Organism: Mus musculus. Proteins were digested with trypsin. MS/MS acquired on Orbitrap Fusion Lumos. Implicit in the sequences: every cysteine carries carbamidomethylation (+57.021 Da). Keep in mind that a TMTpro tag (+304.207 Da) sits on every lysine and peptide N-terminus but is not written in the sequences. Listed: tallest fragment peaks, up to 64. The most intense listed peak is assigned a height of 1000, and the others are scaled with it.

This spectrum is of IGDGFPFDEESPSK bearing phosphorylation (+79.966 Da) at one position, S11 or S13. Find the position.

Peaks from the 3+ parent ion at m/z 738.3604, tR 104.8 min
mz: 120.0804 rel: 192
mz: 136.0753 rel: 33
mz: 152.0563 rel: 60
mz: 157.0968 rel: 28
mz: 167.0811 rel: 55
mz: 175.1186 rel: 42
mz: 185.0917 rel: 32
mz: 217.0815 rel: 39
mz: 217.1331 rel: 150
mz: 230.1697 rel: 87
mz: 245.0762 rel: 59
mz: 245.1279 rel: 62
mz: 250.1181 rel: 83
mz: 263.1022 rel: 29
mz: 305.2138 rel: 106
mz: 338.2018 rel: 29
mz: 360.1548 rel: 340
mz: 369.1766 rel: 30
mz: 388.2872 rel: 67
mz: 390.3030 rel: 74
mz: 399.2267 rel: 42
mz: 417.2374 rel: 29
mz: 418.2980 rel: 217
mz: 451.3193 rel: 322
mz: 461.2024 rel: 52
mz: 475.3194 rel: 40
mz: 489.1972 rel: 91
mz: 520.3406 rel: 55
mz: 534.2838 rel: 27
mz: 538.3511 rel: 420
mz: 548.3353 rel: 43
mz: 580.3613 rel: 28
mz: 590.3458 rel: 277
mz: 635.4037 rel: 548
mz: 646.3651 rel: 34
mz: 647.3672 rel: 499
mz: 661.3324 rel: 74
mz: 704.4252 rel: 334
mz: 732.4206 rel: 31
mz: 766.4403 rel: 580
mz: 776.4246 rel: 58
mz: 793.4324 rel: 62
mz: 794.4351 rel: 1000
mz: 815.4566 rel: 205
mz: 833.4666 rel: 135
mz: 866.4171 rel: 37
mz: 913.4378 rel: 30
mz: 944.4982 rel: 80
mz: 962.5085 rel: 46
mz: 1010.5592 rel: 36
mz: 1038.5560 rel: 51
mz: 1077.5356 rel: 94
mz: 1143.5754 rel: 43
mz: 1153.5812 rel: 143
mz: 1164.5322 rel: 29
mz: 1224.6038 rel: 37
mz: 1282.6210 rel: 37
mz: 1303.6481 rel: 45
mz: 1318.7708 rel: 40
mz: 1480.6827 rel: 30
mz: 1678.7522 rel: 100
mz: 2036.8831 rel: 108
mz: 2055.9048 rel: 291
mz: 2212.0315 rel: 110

The site turns out to be S11: IGDGFPFDEES(ph)PSK. It is S11, and not S13, that fits y2 at 538.3511 and y3 at 635.4037.

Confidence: very high
Marked peaks: 451.3193 -> y1 +K, 538.3511 -> y2 +S, 635.4037 -> y3 +P, 418.2980 -> b1 +I, 475.3194 -> b2 +G, 590.3458 -> b3 +D, 647.3672 -> b4 +G, 794.4351 -> b5 +F, 1038.5560 -> b7 +PF, 1153.5812 -> b8 +D, 1282.6210 -> b9 +E, 520.3406 -> y2-H2O, 704.4252 -> y4-H3PO4, 833.4666 -> y5-H3PO4, 913.4378 -> y5-H2O, 417.2374 -> y5-H3PO4^2, 962.5085 -> y6-H3PO4, 1077.5356 -> y7-H3PO4, 1224.6038 -> y8-H3PO4, 661.3324 -> y9-H3PO4^2, 776.4246 -> b5-H2O, 1480.6827 -> b11-H3PO4, 390.3030 -> a1, 766.4403 -> a5, 1010.5592 -> a7, 157.0968 -> int. PS-CO, 167.0811 -> int. PS-H2O, 185.0917 -> int. PS, 217.0815 -> int. DE-CO, 217.1331 -> int. FP-CO, 245.0762 -> int. DE, 245.1279 -> int. FP, 263.1022 -> int. FD, 360.1548 -> int. PFD, 489.1972 -> int. PFDE, 120.0804 -> immonium F, 305.2138 -> whole tag